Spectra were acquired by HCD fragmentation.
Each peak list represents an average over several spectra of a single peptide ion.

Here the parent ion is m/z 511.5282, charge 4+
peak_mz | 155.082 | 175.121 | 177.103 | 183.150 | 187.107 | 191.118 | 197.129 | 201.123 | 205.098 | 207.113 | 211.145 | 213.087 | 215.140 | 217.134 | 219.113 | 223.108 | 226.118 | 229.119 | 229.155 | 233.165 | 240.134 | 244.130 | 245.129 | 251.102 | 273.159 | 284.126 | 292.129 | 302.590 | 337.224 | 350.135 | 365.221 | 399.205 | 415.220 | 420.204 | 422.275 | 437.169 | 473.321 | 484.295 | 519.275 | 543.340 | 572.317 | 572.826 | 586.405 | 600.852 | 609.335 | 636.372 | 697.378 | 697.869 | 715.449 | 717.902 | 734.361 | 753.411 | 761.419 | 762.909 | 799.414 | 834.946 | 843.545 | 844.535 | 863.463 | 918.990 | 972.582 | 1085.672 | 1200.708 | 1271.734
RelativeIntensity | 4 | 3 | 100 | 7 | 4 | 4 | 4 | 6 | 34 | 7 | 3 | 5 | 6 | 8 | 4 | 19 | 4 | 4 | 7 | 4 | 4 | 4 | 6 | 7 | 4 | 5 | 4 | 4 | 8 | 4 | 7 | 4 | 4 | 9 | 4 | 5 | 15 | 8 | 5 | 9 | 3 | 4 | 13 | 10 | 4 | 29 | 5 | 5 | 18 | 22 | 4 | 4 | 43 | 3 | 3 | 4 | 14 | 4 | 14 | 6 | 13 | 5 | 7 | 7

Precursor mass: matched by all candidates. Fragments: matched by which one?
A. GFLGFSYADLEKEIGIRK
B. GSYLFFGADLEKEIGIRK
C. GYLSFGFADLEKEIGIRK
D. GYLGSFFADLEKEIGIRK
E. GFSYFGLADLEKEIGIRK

A

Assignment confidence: confident, 99%
Annotation:
177.10 → a2
201.12 → int. DL-CO
205.10 → b2
223.11 → int. SY-CO
229.12 → int. DL
251.10 → int. SY
292.13 → int. GFS
350.14 → int. YAD
422.28 → y7^2+
437.17 → int. SYAD
473.32 → y4
543.34 → y9^2+
586.41 → y5
600.85 → y10^2+
636.37 → y11^2+
715.45 → y6
717.90 → y12^2+
761.42 → y13^2+
834.95 → y14^2+
843.55 → y7
844.54 → y7 isotope
863.46 → y15^2+
972.58 → y8
1085.67 → y9
1200.71 → y10
1271.73 → y11